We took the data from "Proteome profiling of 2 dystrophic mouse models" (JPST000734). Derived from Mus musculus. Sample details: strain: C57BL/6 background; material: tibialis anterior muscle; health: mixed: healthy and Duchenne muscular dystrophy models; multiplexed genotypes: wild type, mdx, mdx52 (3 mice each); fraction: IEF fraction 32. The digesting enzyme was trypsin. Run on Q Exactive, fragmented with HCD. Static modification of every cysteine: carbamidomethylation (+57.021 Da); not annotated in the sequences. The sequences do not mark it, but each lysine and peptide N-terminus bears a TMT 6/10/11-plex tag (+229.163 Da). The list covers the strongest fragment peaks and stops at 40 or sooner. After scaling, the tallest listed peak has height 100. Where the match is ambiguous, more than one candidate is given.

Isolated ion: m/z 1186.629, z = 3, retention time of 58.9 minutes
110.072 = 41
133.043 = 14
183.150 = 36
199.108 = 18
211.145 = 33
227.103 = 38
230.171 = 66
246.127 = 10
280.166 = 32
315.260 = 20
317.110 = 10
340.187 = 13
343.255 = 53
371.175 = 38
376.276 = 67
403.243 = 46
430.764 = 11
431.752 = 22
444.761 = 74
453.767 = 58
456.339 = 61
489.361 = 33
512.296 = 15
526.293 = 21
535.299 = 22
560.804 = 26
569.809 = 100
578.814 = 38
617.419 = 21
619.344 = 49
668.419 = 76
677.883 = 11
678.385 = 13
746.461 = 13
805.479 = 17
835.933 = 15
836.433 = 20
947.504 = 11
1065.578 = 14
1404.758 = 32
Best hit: LLPDHTYSVVSGGDPLCIPELTW[Dioxidation]EQLK
Confidence in the match: strong
PTMs: dioxidation on W23
Calculated mass: 3556.8529 Da
Explained intensity: 91%
Protein: Presequence protease, mitochondrial (Pitrm1, Q8K411)
Species: Mus musculus
Precursor neutral mass: 3556.865 Da
Ions assigned:
110.07	immonium H
133.04	immonium C(cam)
183.15	int. LP-CO
199.11	int. PE-CO
211.15	int. LP
227.10	int. PE
230.17	cleaved tag
315.26	a(1)
317.11	int. SGGD
340.19	int. IPE
343.26	b(1)
371.18	int. PLC
376.28	y(1)
403.24	b(5)^2+
444.76	b(6)-H2O^2+
453.77	b(6)^2+
456.34	b(2)
489.36	y(2)
526.29	b(7)-H2O^2+
535.30	b(7)^2+
569.81	b(8)-H2O^2+
578.81	b(8)^2+
617.42	y(3)
619.34	b(9)-H2O^2+
668.42	b(4)
677.88	b(10)^2+
678.39	b(10)^2+ isotope
746.46	y(4)
805.48	b(5)
835.93	b(14)^2+
836.43	b(14)^2+ isotope
947.50	y(5)-NH3
1065.58	y(6)
1404.76	y(9)